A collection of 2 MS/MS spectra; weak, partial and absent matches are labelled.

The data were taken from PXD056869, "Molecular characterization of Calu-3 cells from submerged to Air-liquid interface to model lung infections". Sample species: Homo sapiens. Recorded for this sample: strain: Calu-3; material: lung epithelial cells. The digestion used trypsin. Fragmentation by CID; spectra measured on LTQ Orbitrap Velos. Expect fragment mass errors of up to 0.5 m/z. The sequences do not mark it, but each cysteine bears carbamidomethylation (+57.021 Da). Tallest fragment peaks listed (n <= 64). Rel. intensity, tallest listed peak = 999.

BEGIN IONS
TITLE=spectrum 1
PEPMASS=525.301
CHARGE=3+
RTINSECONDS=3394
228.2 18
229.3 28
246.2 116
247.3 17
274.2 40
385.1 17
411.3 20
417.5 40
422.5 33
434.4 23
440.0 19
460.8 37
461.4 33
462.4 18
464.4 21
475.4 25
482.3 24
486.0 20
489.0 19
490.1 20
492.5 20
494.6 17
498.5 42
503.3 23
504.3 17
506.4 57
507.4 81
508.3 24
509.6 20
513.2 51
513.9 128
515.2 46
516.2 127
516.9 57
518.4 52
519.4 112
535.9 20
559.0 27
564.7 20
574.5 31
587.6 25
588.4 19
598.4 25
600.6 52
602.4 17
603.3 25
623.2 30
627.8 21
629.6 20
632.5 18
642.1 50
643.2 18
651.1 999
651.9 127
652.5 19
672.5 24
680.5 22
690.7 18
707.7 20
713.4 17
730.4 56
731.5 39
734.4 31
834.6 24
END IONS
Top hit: SSVLKESLDQLVQK 65%
Ion assignments: 246.2 = a3 | 274.2 = b3 | 519.4 = parent-H2O^3 | 651.1 = y11^2 | 730.4 = y6

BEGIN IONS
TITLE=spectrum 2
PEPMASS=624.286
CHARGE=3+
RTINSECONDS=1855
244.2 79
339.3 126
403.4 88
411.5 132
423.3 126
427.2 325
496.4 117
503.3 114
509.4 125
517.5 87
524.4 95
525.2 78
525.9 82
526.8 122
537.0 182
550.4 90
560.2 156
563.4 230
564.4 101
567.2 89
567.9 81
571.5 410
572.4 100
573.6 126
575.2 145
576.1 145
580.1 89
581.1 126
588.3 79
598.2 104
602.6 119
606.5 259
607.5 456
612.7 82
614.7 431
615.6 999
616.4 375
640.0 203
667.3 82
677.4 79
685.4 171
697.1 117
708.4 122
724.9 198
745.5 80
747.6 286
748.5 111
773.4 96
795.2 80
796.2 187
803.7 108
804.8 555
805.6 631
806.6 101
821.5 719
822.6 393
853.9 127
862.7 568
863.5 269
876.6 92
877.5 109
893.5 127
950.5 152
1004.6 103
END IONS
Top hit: FDDTNPEKEKEDFEK 95%
Mods: none
Formula: C81H119N19O32
Monoisotopic mass: 1869.8269 Da
Bond coverage: 8 of 14
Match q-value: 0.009
From protein: Bifunctional glutamate/proline--tRNA ligase (EPRS1, P07814)
Ion assignments: 423.3 = y3 | 427.2 = y10^3 | 526.8 = y8^2 | 640.0 = y10^2 | 667.3 = y5 | 697.1 = y11^2 | 724.9 = b12^2 | 747.6 = y12^2 | 795.2 = y6 | 804.8 = y13^2 | 862.7 = y14^2 or b14^2